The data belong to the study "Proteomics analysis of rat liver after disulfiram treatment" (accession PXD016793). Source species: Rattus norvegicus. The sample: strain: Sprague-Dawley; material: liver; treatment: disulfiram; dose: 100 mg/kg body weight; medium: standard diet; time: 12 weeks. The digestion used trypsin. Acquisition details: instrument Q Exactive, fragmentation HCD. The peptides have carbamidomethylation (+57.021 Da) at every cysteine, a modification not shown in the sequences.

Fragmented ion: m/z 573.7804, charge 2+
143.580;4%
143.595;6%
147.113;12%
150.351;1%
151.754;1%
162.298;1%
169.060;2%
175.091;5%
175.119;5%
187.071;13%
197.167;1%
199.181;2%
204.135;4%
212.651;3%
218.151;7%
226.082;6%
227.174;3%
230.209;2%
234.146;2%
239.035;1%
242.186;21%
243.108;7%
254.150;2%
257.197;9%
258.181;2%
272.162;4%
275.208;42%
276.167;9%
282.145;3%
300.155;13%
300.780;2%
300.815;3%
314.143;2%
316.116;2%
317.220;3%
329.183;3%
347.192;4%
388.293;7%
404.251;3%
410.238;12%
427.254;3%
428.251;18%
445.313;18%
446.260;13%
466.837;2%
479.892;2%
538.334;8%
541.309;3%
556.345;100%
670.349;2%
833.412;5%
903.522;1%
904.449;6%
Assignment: NQAYEHSLGK
Probability: 90%
Modified residues: none; Chemical formula: C49H75N15O17; Calculated mass: 1145.5465 Da; Protein's organism: Rattus norvegicus; Precursor neutral mass: 1145.546 Da
Labelled peaks: y1 (147.113); y2 (204.135); y3 (317.220); y4 (404.251); y5 (541.309); y6 (670.349); y7 (833.412); y8 (904.449); b2 (243.108); b3 (314.143); b2-NH3 (226.082)